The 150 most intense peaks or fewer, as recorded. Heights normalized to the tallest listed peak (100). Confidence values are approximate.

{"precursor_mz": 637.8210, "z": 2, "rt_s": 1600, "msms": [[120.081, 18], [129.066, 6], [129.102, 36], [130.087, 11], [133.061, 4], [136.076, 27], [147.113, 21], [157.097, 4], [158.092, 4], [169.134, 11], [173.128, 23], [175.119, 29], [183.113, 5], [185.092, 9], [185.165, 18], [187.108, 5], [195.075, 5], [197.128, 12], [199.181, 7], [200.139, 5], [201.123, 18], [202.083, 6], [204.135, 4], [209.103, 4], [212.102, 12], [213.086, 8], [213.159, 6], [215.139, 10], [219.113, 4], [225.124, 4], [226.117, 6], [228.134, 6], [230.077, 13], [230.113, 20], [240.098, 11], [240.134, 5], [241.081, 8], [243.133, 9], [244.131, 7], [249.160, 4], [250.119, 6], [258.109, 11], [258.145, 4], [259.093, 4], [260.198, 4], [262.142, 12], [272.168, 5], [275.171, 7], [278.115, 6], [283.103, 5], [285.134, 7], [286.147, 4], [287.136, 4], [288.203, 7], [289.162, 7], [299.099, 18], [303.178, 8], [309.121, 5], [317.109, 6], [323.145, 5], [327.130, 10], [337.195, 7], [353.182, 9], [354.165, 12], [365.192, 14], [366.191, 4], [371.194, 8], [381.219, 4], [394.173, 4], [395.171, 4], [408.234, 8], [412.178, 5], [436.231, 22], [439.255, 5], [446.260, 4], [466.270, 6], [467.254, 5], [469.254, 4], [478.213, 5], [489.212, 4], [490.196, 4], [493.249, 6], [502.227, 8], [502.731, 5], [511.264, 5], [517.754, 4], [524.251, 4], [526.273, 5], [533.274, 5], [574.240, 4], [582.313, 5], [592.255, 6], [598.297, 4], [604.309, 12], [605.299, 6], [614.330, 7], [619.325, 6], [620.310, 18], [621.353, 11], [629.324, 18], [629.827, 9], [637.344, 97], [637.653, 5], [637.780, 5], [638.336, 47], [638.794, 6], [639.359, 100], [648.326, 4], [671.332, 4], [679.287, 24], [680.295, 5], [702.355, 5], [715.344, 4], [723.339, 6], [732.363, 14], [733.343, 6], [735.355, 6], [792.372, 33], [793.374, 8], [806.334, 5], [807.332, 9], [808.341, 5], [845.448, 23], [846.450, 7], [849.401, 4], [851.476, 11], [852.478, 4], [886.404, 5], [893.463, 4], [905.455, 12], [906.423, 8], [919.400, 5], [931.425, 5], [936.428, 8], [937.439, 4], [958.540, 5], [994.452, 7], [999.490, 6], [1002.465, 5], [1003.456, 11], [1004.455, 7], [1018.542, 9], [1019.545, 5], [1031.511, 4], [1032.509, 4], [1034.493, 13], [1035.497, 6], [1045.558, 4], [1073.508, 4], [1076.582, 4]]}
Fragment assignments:
  175.119 y_1
  845.448 y_7
  299.099 b_3-H2O
  732.363 y_6
  230.077 b_2
  604.309 y_5
  303.178 y_2
  846.450 y_7 isotope
  317.109 b_3
  202.083 a_2
  533.274 y_4
  958.540 y_8
  715.344 y_6-NH3
  671.332 b_6
  1045.558 y_9
  158.092 y_1-NH3
Ranked matches:
1. NDSILQATEQR: 0.90
Modifications: none | Calculated mass: 1273.6262 Da | Error: +0.9 ppm | Matched intensity: 11% | Bonds covered: 8 of 10 | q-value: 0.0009 | Neutral mass: 1273.627 Da | Cleavage: one end was not made by the enzyme | Order not fixed by the main ion series: N1-D2, T8-E9

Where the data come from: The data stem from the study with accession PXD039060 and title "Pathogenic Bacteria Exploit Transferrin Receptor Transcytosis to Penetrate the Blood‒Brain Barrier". Origin (species): Homo sapiens. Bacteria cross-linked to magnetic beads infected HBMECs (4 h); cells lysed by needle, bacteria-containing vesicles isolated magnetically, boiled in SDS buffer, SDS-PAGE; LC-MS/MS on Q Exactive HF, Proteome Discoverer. Conditions of this sample: strain: HBMEC (human brain microvascular endothelial cells). The peptides result from digestion with trypsin. The peptide ions were fragmented by HCD; the mass spectrometer was Q Exactive HF.